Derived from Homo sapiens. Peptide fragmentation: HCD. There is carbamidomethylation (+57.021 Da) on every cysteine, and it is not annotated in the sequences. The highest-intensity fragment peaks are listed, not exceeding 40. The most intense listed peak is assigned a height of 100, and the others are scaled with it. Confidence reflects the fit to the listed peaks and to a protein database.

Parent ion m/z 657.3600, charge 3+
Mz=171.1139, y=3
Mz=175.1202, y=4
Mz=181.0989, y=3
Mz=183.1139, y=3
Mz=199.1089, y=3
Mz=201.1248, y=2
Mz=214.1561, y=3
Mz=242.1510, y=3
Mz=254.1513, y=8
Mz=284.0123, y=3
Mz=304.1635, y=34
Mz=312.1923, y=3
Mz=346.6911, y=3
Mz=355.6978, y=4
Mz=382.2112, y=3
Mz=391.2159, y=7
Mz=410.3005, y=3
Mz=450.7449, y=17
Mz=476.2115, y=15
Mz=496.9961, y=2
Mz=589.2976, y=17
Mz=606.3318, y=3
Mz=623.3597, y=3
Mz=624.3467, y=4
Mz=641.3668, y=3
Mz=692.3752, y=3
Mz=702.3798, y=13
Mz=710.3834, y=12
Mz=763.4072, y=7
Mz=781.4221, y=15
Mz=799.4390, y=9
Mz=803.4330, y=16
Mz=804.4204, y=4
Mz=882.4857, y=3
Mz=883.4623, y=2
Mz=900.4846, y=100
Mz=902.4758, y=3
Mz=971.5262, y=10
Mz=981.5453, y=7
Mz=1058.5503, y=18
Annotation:
175.12  y1 +R
304.16  y2 +E
476.21  y4 +GD
589.30  y5 +L
702.38  y6 +L
803.43  y7 +T
900.48  y8 +P
450.74  y8^2
971.53  y9 +A
1058.55  y10 +S
242.15  b2 +QL
641.37  b6
799.44  b8 +SA
882.49  y8-H2O
883.46  y8-NH3
623.36  b6-H2O
624.35  b6-NH3
710.38  b7-H2O
781.42  b8-H2O
981.55  b10-H2O
214.16  a2
171.11  LG internal
181.10  PT-H2O internal
183.11  LS-H2O internal
199.11  PT internal
201.12  LS internal
312.19  PTL internal
Best candidate: QLINTASALSAPTLLGDER (high)
Formula: C84H144N24O30 | Monoisotopic mass: 1969.0480 Da | Share of listed intensity explained: 86% | Protein: Nucleoporin p54 (NUP54, Q7Z3B4) | Position in protein: 116-134 | Measured neutral mass: 1969.058 Da